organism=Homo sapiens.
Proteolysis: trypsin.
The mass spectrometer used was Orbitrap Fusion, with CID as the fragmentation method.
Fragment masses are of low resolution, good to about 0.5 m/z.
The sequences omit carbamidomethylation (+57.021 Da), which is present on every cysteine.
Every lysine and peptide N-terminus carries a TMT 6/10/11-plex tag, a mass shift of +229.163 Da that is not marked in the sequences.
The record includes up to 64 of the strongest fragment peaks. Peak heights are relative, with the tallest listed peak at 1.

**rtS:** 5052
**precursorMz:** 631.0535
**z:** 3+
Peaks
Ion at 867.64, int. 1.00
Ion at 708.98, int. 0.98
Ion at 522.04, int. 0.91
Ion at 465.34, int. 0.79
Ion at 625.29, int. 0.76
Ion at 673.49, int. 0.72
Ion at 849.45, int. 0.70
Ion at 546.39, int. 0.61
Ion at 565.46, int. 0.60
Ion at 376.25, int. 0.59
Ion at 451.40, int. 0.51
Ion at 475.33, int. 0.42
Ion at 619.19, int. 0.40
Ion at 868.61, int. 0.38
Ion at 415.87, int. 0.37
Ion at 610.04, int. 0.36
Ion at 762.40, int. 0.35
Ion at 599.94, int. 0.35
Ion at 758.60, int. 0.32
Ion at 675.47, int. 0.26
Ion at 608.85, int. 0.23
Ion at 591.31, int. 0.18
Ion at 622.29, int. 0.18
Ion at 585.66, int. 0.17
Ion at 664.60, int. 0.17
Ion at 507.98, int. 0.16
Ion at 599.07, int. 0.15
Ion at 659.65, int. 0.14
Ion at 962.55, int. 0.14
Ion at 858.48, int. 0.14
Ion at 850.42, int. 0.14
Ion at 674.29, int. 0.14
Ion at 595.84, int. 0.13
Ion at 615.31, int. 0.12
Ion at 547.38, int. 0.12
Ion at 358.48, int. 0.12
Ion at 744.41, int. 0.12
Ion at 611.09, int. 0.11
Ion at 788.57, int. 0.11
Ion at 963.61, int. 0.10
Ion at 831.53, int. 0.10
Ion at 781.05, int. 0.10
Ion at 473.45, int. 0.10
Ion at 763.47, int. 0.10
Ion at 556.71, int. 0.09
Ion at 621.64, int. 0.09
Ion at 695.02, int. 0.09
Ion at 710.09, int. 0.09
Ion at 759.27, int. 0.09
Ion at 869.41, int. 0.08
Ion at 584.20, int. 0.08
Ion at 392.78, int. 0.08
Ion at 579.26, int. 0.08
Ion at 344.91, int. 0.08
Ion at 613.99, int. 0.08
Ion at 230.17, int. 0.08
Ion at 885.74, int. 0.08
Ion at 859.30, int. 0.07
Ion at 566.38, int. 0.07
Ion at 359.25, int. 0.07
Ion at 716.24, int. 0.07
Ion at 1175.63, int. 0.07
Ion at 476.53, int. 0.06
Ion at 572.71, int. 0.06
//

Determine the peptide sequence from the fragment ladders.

Given a precursor m/z of 631.0535 and a charge of 3+, the neutral mass equals 1890.139 Da.

y-ion series, C-terminus onward, starting at 19.018 (water plus a proton):
y1 376.25: +357.23 = K(+229.16)
y2 475.33: +99.08 = V
y3 546.39: +71.06 = A
y4 675.47: +129.08 = E
y5 762.40: +86.93 = S
y6 849.45: +87.05 = S
y7 962.55: +113.10 = L/I
y9 1175.63: +213.08 = a gap (could be G + R, or N + V, in either order)
Remaining mass between the last y ion and MH+: 715.52 = a gap (could be E + K(+229.16), after taking off the terminal +229.16, in either order)

The steps fix [gap 715.52][gap 213.08]LSSEAVK, where a mass stands for residues that they leave open. I and L are not distinguished.

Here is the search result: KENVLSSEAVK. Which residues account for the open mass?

(tmt)-K(tmt)E weighs 715.463, for the gap of 715.52.
NV weighs 213.111, for the gap of 213.08.
The whole peptide comes to 1890.139 Da, against 1890.139 measured.

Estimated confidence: 0.99
Annotation: 708.98 (b9(2+)) | 522.04 (b5(2+)) | 465.34 (b4(2+)) | 625.29 (precursor-H2O(3+)) | 673.49 (b8(2+)) | 849.45 (y6) | 546.39 (y3) | 565.46 (b6(2+)) | 376.25 (y1) | 475.33 (y2) | 415.87 (b3(2+)) | 762.40 (y5) | 599.94 (b7-H2O(2+)) | 758.60 (b10(2+)) | 675.47 (y4) | 608.85 (b7(2+)) | 664.60 (b8-H2O(2+)) | 962.55 (y7) | 850.42 (y6+i) | 547.38 (y3+i) | 744.41 (y5-H2O) | 963.61 (y7+i) | 763.47 (y5+i) | 579.26 (y9-H2O(2+)) | 1175.63 (y9)